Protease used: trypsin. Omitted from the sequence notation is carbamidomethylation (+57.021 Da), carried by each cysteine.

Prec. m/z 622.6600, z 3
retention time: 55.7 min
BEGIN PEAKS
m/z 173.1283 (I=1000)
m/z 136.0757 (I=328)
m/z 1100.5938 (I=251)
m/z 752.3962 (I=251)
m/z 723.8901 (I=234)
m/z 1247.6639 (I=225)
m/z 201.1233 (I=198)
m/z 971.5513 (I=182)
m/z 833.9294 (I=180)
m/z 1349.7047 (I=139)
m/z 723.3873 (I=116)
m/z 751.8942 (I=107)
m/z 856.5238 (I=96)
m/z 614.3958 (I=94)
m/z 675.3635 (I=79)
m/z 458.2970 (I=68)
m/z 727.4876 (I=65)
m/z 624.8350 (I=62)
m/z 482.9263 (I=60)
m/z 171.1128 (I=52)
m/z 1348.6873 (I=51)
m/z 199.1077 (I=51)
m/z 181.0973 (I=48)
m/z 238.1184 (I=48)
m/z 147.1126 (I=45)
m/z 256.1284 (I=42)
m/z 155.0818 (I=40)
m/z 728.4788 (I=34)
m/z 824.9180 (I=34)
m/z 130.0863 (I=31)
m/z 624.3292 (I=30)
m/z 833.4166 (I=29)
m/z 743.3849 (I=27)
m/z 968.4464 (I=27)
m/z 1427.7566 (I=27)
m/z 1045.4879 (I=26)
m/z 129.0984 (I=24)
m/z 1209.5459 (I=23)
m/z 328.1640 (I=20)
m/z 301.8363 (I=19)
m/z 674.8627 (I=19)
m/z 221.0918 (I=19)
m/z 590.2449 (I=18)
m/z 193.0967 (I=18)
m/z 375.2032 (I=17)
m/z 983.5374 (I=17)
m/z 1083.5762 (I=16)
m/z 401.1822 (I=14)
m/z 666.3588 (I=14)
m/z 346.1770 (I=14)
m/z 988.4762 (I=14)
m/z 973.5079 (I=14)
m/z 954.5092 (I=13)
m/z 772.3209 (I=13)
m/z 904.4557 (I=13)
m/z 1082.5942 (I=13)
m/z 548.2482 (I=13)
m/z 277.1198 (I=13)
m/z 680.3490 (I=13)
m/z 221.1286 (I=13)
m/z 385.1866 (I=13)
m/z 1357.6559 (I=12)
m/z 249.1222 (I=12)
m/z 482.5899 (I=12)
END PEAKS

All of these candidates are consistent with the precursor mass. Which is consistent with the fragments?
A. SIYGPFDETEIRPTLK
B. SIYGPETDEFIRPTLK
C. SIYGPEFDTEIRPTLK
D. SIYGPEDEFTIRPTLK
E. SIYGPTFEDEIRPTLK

Option E, SIYGPTFEDEIRPTLK.

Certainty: 0.99
What each peak is:
- a2+, 173.1283
- imm Y, 136.0757
- y9+, 1100.5938
- y10+, 1247.6639
- b2+, 201.1233
- y8+, 971.5513
- y12++, 723.3873
- y13++, 751.8942
- y7+, 856.5238
- y5+, 614.3958
- y4+, 458.2970
- y6+, 727.4876
- internal-PT-CO, 171.1128
- internal-PT, 199.1077
- internal-PT-H2O, 181.0973
- internal-GPT-H2O, 238.1184
- y1+, 147.1126
- internal-GPT, 256.1284
- internal-GP, 155.0818
- y14-NH3++, 824.9180
- y1-NH3+, 130.0863
- y10++, 624.3292
- y13-NH3++, 743.3849
- y12-H2O+, 1427.7566
- y11++, 674.8627
- internal-YG, 221.0918
- internal-PTFED, 590.2449
- internal-YG-CO, 193.0967
- y9-NH3+, 1083.5762
- b3-H2O+, 346.1770
- y9-H2O+, 1082.5942
- internal-FE, 277.1198
- internal-TF-CO, 221.1286
- internal-TF, 249.1222